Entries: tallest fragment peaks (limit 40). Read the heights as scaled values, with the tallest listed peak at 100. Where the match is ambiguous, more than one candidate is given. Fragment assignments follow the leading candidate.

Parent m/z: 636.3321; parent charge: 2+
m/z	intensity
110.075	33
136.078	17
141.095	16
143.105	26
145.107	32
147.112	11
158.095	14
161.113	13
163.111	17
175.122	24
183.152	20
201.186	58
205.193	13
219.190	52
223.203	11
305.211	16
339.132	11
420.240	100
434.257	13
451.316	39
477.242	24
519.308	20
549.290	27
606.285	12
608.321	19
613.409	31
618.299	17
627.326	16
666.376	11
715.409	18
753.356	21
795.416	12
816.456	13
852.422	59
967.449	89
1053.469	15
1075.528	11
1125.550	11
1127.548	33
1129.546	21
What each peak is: 175.122 y1, 477.242 y5, 606.285 y6, 753.356 y7, 852.422 y8, 420.240 b1, 519.308 b2, 666.376 b3, 795.416 b4, 158.095 y1-NH3, 627.326 precursor-H2O++, 305.211 whole tag
Top hit: [iTRAQ8plex]-DVFESSAGR (secure, 99%)
Formula: C47[13C]7H86N15[15N]O19
Monoisotopic mass: 1270.6460 Da
Error: +2.8 ppm
Matched intensity: 32%
Bond coverage: 5 of 8
Source protein: D-3-phosphoglycerate dehydrogenase (LLUT_LOCUS21820, A0AAV1XHU4)
Neutral mass: 1270.650 Da
Order not shown by the fragments: S5-G8

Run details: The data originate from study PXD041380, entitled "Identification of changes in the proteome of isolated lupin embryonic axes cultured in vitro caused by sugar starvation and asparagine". Species listed for the study: Lupinus albus and Lupinus mutabilis. Recorded for this sample: material: embryonic axes; time: 96 h in vitro culture; medium: Heller medium. The proteins were cleaved with trypsin. Measurements were performed with Q Exactive as the instrument.